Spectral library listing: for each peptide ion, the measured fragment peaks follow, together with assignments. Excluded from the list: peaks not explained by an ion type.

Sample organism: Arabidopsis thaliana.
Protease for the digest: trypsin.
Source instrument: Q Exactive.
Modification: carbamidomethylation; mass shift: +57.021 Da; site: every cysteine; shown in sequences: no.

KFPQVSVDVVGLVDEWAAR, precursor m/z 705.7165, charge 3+
503.276	138	y4
632.324	344	y5
747.350	836	y6
786.440	147	b7
846.414	532	y7
901.486	378	b8
1000.545	444	b9
1016.521	999	y9
1156.656	159	b11
Match confidence: 0.99

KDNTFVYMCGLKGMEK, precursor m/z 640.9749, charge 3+
331.127	58	internal DNT
527.248	177	y9^2+
592.320	304	y5
606.293	262	b5
608.784	241	y10^2+
635.305	338	p-NH3^3+
658.318	138	y11^2+
677.363	100	a6
688.332	207	b6-NH3
705.360	643	b6
731.858	136	y12^2+
762.423	492	y7
782.376	135	y13^2+
850.407	143	b7-H2O
868.429	474	b7
896.913	168	y15^2+
904.450	150	y8-H2O
922.452	875	y8
1053.495	764	y9
1216.561	999	y10
1315.623	270	y11
Match confidence: 0.99

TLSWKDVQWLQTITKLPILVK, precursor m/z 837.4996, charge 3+
569.409	699	y5
627.415	266	y11^2+
682.478	211	y6
743.881	499	b12^2+
810.585	345	y7
830.442	178	b7
911.638	672	y8
958.507	999	b8
1024.731	240	y9
1125.766	846	y10
1144.580	332	b9
1236.786	339	y11-NH3
1253.825	854	y11
Match confidence: 0.99

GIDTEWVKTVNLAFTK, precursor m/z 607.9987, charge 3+
511.306	195	y9^2+
532.205	194	internal DTEW
560.841	81	y10^2+
644.875	67	y11-H2O^2+
653.883	344	y11^2+
693.393	307	y6
709.402	127	y12-H2O^2+
718.406	202	y12^2+
768.927	392	y13^2+
774.447	92	y7-H2O
792.469	198	y7
817.437	424	y14-H2O^2+
875.503	79	y8-H2O
893.512	644	y8
1003.599	93	y9-H2O
1021.607	999	y9
1120.678	564	y10
1306.759	173	y11
Match confidence: 0.99